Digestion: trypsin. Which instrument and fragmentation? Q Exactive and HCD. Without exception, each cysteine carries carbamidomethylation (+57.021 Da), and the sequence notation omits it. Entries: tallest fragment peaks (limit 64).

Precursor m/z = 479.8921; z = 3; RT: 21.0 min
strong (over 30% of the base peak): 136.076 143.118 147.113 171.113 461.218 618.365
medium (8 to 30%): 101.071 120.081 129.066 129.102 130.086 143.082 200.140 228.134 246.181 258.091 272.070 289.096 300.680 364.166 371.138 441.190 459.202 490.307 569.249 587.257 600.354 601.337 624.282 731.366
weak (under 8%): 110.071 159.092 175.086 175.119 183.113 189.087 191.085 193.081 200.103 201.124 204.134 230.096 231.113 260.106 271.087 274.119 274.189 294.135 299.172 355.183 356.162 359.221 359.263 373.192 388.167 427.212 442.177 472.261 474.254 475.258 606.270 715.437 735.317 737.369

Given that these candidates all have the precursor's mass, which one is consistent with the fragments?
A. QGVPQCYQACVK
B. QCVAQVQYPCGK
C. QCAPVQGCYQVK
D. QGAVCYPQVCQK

Answer: B, QCVAQVQYPCGK. The counts of b and y ions that match are 2 for A, 10 for B, 3 for C and 1 for D.

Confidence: 99%
What each peak is:
a1: 101.07
y1-18: 129.10
y1-17: 130.09
immonium Y: 136.08
y1: 147.11
y2: 204.13
y4^2+: 231.11
b2-18: 271.09
b2-17: 272.07
b2: 289.10
VAQ internal: 299.17
y3: 364.17
b3-17: 371.14
b3: 388.17
b4-18: 441.19
b4-17: 442.18
b4: 459.20
y4: 461.22
b5-18: 569.25
b5: 587.26
y5: 624.28
y6-17: 735.32